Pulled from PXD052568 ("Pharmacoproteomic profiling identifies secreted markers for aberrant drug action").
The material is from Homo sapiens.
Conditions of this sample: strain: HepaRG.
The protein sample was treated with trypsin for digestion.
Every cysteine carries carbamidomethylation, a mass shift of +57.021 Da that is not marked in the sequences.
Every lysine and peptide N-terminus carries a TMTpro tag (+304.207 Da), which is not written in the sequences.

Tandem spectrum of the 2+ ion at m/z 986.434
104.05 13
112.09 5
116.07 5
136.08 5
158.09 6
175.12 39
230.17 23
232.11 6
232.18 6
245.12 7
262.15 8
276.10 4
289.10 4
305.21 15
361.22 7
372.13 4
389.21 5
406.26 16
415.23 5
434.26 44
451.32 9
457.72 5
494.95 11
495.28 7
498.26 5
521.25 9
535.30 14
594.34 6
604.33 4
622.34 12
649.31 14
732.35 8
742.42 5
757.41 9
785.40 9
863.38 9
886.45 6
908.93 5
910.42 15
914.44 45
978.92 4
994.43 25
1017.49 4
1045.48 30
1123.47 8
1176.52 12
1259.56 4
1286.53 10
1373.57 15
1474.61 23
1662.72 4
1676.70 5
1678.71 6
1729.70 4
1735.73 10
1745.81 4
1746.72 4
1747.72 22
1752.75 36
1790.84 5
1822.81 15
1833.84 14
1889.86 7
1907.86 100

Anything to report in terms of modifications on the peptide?
Yes, this peptide has oxidation on M8.

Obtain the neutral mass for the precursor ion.
That works out to 1970.853 Da: (m/z − 1.00728) × 2.

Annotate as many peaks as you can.
y1 = 175.12; y2 = 262.15; y3 = 361.22; y4 = 521.25; y5 = 649.31; b1 = 434.26; b2 = 535.30; b3 = 622.34; b4 = 785.40; b5 = 914.44; b6 = 1045.48; b7 = 1176.52; y1-17 = 158.09; y2-17 = 245.12; y6-64 = 732.35; y7-64 = 863.38; y8-64 = 994.43; y9-64 = 1123.47; y10-64 = 1286.53; y11-64 = 1373.57; y12-64 = 1474.61; b3-18 = 604.33; b8-64 = 1259.56; a1 = 406.26; a3 = 594.34; a4 = 757.41; a5 = 886.45; a6 = 1017.49; immonium M = 104.05; immonium R-17 = 112.09; immonium Y = 136.08; cleaved tag = 305.21

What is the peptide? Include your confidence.
  ETSYEMMM[Oxidation]QCVSR - fairly confident
  ETSYEMM[Oxidation]MQCVSR - doubtful